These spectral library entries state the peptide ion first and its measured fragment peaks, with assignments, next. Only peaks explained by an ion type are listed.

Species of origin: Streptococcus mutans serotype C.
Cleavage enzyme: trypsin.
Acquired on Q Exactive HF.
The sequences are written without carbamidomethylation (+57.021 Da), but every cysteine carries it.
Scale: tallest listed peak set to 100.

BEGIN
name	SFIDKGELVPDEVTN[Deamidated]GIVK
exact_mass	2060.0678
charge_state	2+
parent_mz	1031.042
147.11: I = 5 y1
207.11: I = 34 a2
213.09: I = 7 int PD
235.11: I = 28 b2
244.13: I = 8 int DK
246.18: I = 9 y2
342.13: I = 6 int PDE
416.29: I = 25 y4
463.22: I = 6 b4
632.36: I = 8 y6
648.34: I = 8 b6
731.43: I = 5 y7
777.37: I = 20 b7
860.47: I = 7 y8
890.45: I = 18 b8
989.54: I = 38 b9
1072.55: I = 100 y10
1171.62: I = 31 y11
1284.70: I = 8 y12
END
Match confidence: 0.98

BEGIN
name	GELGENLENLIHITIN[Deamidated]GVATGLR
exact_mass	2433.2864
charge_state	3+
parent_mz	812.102
171.11: I = 8 int LG
175.12: I = 23 y1
187.07: I = 49 b2
200.14: I = 8 int NL-CO
228.13: I = 10 int NL
251.15: I = 18 int IH
288.20: I = 7 y2
300.15: I = 11 b3
301.11: I = 11 int GEN
357.18: I = 27 b4
517.31: I = 19 y5
626.85: I = 21 y12(2+)
673.40: I = 59 y7
788.43: I = 37 y8
901.50: I = 22 y9
975.04: I = 23 y18(2+)
1002.55: I = 100 y10
1068.07: I = 25 y20(2+)
1115.65: I = 55 y11
1252.70: I = 81 y12
1365.78: I = 26 y13
END
Match confidence: 0.99

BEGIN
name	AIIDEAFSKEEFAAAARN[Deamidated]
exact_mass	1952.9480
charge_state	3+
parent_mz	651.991
157.13: I = 100 a2
185.13: I = 42 b2
201.09: I = 5 int EA
201.12: I = 11 int ID-CO
216.13: I = 14 int SK
217.08: I = 4 int DE-CO
229.12: I = 16 int ID
235.11: I = 6 int FS
245.08: I = 25 int DE
316.11: I = 35 int DEA
344.15: I = 4 y3-NH3
358.16: I = 17 int IDE
361.18: I = 5 y3
429.20: I = 12 int IDEA
432.22: I = 25 y4
503.26: I = 42 y5
554.27: I = 5 y10(2+)
574.29: I = 38 y6
597.79: I = 4 y11(2+)
598.29: I = 4 y11(2+) 13C
671.32: I = 4 y12(2+)
671.83: I = 5 y12(2+) 13C
706.84: I = 9 y13(2+)
707.34: I = 10 y13(2+) 13C
721.36: I = 36 y7
771.35: I = 10 y14(2+)
828.88: I = 12 y15(2+)
829.37: I = 17 y15(2+) 13C
850.40: I = 29 y8
876.91: I = 4 y16-NH3(2+)
885.42: I = 18 y16(2+)
979.44: I = 58 y9
1107.54: I = 16 y10
1194.57: I = 38 y11
1233.58: I = 5 b11
END
Match confidence: 0.98

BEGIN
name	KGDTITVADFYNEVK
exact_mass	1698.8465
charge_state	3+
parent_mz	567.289
120.08: I = 100 imm(F)
129.10: I = 36 y1-H2O
130.09: I = 18 y1-NH3
136.08: I = 42 imm(Y)
147.11: I = 23 y1
159.08: I = 9 int AD-CO
173.13: I = 36 int TV-CO
187.07: I = 9 int AD
201.12: I = 17 int TV
215.14: I = 9 int TI
244.09: I = 19 int NE
246.18: I = 23 y2
278.11: I = 14 int YN
283.14: I = 14 b3-H2O
299.66: I = 13 b6-H2O(2+)
301.15: I = 14 b3
343.16: I = 12 int NEV
357.21: I = 19 y3-H2O
375.23: I = 15 y3
384.19: I = 19 b4-H2O
402.20: I = 16 b4
407.16: I = 25 int YNE
472.24: I = 8 y4-NH3
487.29: I = 11 a5
489.27: I = 37 y4
497.27: I = 15 b5-H2O
515.28: I = 32 b5
588.34: I = 9 a6
598.32: I = 72 b6-H2O
616.33: I = 53 b6
652.33: I = 66 y5
697.39: I = 20 b7-H2O
715.40: I = 46 b7
799.40: I = 40 y6
901.46: I = 28 b9
914.42: I = 48 y7
967.44: I = 5 y8-H2O
END
Match confidence: 0.99